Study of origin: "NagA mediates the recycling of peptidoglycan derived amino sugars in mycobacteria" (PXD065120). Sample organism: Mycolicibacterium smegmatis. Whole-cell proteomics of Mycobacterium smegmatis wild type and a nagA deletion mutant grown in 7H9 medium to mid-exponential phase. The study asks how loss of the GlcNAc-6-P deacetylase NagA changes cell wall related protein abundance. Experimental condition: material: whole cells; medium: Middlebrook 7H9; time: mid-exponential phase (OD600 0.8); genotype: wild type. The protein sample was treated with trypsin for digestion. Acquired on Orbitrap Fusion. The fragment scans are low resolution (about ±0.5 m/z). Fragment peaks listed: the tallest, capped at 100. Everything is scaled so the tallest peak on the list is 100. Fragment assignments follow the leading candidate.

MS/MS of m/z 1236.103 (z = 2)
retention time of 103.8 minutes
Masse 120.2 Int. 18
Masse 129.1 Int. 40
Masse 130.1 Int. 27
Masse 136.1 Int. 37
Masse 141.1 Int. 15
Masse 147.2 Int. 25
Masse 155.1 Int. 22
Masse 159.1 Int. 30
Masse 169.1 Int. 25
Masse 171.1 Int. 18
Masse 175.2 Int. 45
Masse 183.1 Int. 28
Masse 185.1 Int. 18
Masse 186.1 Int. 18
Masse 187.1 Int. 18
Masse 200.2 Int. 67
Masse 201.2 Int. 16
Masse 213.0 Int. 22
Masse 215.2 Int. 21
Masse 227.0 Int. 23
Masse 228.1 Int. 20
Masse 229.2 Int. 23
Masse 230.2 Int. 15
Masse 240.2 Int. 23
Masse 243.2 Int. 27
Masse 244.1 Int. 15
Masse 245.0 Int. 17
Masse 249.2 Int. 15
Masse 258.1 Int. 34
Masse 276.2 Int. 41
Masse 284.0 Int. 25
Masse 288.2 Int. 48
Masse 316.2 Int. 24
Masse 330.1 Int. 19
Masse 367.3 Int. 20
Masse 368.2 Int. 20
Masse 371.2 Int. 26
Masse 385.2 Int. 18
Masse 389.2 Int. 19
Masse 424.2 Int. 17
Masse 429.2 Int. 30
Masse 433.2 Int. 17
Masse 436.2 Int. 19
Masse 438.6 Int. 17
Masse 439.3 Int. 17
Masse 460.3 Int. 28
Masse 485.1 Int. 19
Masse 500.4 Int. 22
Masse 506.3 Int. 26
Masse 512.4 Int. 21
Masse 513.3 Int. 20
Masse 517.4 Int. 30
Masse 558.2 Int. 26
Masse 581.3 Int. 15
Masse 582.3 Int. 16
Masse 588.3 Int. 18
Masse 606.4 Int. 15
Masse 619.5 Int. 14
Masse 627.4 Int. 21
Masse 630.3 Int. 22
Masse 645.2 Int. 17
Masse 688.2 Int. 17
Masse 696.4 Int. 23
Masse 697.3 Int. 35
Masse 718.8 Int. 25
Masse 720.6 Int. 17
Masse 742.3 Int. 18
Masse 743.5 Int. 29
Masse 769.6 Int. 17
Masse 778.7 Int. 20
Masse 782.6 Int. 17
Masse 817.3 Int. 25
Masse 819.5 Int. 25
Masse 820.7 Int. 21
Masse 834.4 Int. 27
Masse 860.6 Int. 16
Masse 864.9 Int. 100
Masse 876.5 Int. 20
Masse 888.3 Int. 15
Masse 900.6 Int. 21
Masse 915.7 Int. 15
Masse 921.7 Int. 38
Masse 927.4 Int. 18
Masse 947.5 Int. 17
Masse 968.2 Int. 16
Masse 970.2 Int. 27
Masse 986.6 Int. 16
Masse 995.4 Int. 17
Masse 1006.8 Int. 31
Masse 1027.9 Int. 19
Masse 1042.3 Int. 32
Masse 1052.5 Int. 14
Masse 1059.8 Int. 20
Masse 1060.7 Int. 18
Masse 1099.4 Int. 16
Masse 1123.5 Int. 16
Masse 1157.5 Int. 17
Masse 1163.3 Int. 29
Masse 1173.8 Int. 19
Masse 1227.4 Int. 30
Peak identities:
y1 147.2
y2 276.2
y3 389.2
y4 460.3
y5 517.4
y6 630.3
y7 743.5
y9 915.7
y16^2+ 819.5
b4 582.3
b5 697.3
b6 834.4
b8 1052.5
b9 1123.5
b15^2+ 864.9
b16^2+ 921.7
b19^2+ 1042.3
y1-18 129.1
y2-18 258.1
y3-18 371.2
b6-17 817.3
b7-17 or y17^2+ 888.3
p-18^2+ 1227.4
imm. F 120.2
imm. Y 136.1
Peptide call: DYFRDHAFANATFGDLLGALEK - 99%
Chemical formula: C113H163N29O34; Explained intensity: 31%; Bond coverage: 13 of 21; Protein: Aminopeptidase N (MSMEI_4573, I7FI17)